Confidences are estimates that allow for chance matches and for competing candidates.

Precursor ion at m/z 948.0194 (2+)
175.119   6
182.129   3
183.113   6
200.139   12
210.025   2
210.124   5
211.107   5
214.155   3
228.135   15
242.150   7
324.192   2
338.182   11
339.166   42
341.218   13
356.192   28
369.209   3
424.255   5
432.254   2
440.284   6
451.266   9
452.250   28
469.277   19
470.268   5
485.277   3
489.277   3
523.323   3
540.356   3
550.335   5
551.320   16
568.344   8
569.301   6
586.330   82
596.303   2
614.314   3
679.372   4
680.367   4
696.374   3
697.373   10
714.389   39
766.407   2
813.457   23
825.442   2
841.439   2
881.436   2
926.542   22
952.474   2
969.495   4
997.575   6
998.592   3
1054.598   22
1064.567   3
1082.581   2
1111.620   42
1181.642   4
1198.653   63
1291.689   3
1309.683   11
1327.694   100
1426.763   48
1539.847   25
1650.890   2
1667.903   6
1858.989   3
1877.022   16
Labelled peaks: y1 175.119, b2-H2O 182.129, b2-NH3 183.113, b2 200.139, b5 485.277, y14-NH3++ 697.373, y7 813.457, b10-NH3 881.436, y8 926.542, b11-NH3 952.474, b11 969.495, y9 997.575, a12 1054.598, b12-H2O 1064.567, b12 1082.581
Peptide call: AKVADAE(+14.02)AGAAIPELEGIR
Match probability: 30%
Lower-ranked matches: AKVAD(+14.02)AEAGAAIPELEGIR, 5%
Same sequence; the site is what is uncertain.
Observed mass: 1894.024 Da

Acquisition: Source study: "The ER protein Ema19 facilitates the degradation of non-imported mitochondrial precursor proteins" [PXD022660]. The study's record names Chlamydomonas reinhardtii and Saccharomyces cerevisiae. Sample conditions: material: cell lysate; medium: full medium with 2% glucose; extract: GFP-Trap co-immunoprecipitation, on-bead tryptic digest. Protease: trypsin. Acquisition instrument: Q Exactive HF. Peaks come from MaxQuant's processed lists, in which most multiply charged fragments are given as 1+.